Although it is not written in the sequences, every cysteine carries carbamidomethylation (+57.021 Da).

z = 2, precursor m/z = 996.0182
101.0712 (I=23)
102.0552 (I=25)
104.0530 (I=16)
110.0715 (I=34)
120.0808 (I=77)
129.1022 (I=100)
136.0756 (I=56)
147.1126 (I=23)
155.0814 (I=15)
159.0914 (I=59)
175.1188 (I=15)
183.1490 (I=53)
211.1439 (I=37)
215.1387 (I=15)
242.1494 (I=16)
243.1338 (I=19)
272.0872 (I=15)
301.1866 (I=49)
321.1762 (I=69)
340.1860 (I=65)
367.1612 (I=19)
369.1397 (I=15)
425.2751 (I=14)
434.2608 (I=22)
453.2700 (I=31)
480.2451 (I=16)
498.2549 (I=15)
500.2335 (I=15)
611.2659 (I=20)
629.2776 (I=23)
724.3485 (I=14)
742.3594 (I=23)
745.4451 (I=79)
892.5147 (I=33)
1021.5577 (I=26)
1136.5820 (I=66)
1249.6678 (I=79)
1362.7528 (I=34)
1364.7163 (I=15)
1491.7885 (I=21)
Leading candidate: DSSPIEIIDEFPTLISSK (confidence 0.99)
Formula: C89H143N19O32 | Mass error: +3.6 ppm | Share of listed intensity explained: 74% | Cleavages seen: 10 of 17 | Protein match: Reticulon-4 (RTN4, Q9NQC3) | Position in protein: 861-878 | Protein's organism: Homo sapiens
Peaks accounted for:
- 147.1126: y1
- 321.1762: y3
- 434.2608: y4
- 745.4451: y7
- 892.5147: y8
- 1021.5577: y9
- 1136.5820: y10
- 1249.6678: y11
- 1362.7528: y12
- 1491.7885: y13
- 500.2335: b5
- 629.2776: b6
- 742.3594: b7
- 129.1022: y1-H2O
- 272.0872: b3-H2O
- 369.1397: b4-H2O
- 611.2659: b6-H2O
- 724.3485: b7-H2O
- 183.1490: int(PI-CO)
- 211.1439: int(PI)
- 215.1387: int(TL)
- 243.1338: int(IE)
- 340.1860: int(PIE)
- 425.2751: int(PTLI)
- 453.2700: int(PIEI)
- 102.0552: immonium E
- 120.0808: immonium F

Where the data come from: The sample analysed here came from Homo sapiens. Fragmentation type: HCD.